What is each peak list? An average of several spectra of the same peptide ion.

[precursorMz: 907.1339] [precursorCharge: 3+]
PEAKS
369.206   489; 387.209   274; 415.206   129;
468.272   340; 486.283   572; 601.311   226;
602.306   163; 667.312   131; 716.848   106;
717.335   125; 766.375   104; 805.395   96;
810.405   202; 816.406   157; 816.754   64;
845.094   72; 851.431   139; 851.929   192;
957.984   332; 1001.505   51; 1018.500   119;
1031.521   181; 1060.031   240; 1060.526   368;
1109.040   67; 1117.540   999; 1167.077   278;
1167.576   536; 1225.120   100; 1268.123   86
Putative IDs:
* SVSLVDGFNVAVVVTPHGMPPEGTGPR	90%
PTMs: none; Calculated monoisotopic mass: 2718.3799 Da; Intensity explained: 86%; Cleavages seen: 11 of 26; Order taken from the database: S1-V2, S3-L4, N9-V10, A11-V12, T15-M19, P20-R27
Assignments:
mz,ion
369.206,b4-H2O
468.272,b5-H2O
486.283,b5
601.311,b6
602.306,b6 isotope
667.312,y13(2+)
716.848,y14(2+)
766.375,y15(2+)
805.395,b8
810.405,y8
845.094,y25(3+)
851.431,y17(2+)
851.929,y17(2+) isotope
957.984,y19(2+)
1018.500,b10
1031.521,y20(2+)
1060.031,y21(2+)
1060.526,y21(2+) isotope
1109.040,y22-NH3(2+)
1117.540,y22(2+)
1167.077,y23(2+)
1167.576,y23(2+) isotope

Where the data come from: The sample was taken from Zea mays. Fragmented by CID.